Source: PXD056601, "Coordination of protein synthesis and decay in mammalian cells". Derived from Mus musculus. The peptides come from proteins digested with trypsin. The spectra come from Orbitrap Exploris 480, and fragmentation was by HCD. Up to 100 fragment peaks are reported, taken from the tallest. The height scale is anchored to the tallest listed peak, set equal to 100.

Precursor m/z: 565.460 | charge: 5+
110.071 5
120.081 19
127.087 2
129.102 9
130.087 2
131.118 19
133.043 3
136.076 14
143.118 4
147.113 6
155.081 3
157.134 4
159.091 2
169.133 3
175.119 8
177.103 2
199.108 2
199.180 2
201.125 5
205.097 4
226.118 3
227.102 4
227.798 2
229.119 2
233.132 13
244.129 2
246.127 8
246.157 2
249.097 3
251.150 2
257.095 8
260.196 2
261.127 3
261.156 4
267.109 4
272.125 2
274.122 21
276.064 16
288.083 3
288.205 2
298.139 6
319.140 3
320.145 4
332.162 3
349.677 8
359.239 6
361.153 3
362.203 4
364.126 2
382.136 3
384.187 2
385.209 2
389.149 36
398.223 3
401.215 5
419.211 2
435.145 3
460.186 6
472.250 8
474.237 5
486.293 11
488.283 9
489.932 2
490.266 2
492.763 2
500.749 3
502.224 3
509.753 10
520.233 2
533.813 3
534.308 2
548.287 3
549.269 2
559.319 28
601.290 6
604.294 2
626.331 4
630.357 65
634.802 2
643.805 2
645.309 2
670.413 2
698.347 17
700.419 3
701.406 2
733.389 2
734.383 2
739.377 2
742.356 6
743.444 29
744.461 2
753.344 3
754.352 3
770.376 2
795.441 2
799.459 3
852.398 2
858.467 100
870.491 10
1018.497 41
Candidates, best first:
#1 EHDVKKEDGTFYEFGDDIPEAPER	high
Modifications: none | Molecular formula: C124H179N31O45 | Monoisotopic mass: 2822.2671 Da | Explained intensity: 15% | Cleavages seen: 8 of 23 | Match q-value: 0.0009 | Source protein: Asparagine--tRNA ligase, cytoplasmic (Nars1, Q8BP47) | Protein's organism: Mus musculus | Neutral mass: 2822.264 Da | Residues whose order the peaks leave open: E1-H2, V4-F11, Y12-I18, P22-E23
Fragment assignments: immonium H at 110.071, immonium F at 120.081, immonium Y at 136.076, y(1)+ at 175.119, b(2)-H2O+ at 249.097, b(2)+ at 267.109, y(6)++ at 349.677, b(3)-H2O+ at 364.126, b(3)+ at 382.136, y(3)-NH3+ at 384.187, y(3)+ at 401.215, y(4)+ at 472.250, y(5)+ at 601.290, b(11)-H2O++ at 634.802, b(11)++ at 643.805, y(6)+ at 698.347
Looks chimeric with: IC(cam)DIAAELAR, 2+, precursor 566.29. Ions: y(2)+ at 246.157, b(2)+ at 274.122, y(3)+ at 359.239, b(3)+ at 389.149, y(4)+ at 488.283, y(5)+ at 559.319, y(6)+ at 630.357, y(7)+ at 743.444, y(8)+ at 858.467, y(9)+ at 1018.497